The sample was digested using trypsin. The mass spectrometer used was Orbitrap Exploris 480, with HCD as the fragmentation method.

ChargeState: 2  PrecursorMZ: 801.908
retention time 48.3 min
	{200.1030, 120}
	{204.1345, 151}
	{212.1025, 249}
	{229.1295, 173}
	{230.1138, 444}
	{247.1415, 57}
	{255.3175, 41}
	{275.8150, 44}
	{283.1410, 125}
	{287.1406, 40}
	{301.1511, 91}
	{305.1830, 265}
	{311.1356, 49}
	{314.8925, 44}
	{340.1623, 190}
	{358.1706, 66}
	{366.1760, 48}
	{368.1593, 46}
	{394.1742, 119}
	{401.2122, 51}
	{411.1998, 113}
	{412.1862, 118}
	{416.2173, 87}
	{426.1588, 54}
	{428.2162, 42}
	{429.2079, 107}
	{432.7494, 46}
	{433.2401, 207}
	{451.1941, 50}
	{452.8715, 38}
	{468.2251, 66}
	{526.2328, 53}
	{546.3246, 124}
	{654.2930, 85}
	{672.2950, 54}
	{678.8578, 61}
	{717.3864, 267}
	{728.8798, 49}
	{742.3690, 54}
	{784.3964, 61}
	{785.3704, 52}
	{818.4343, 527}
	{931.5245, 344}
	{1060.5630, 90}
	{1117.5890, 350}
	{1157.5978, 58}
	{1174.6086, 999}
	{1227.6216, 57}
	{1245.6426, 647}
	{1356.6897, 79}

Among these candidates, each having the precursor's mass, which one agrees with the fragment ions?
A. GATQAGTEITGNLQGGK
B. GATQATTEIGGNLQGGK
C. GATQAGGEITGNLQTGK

Option C. Matched b and y ions by option: 7 for A, 6 for B and 16 for C.

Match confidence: 0.99
Ion assignments:
* 1174.61 = y12
* 1245.64 = y13
* 818.43 = y8
* 230.11 = b3
* 1117.59 = y11
* 931.52 = y9
* 717.39 = y7
* 305.18 = y3
* 212.10 = b3-H2O
* 433.24 = y4
* 340.16 = b4-H2O
* 204.13 = y2
* 283.14 = internal ATQ-H2O
* 546.32 = y5
* 200.10 = internal QA
* 412.19 = b5-NH3
* 411.20 = b5-H2O
* 429.21 = b5
* 301.15 = internal ATQ
* 1060.56 = y10
* 416.22 = y4-NH3
* 654.29 = b8-H2O
* 1356.69 = y14-NH3
* 468.23 = b6-H2O
* 358.17 = b4
* 1157.60 = y12-NH3
* 1227.62 = y13-H2O
* 672.30 = b8
* 526.23 = b7-NH3
* 785.37 = b9
* 401.21 = y8-NH3 2+
* 728.88 = y15-H2O 2+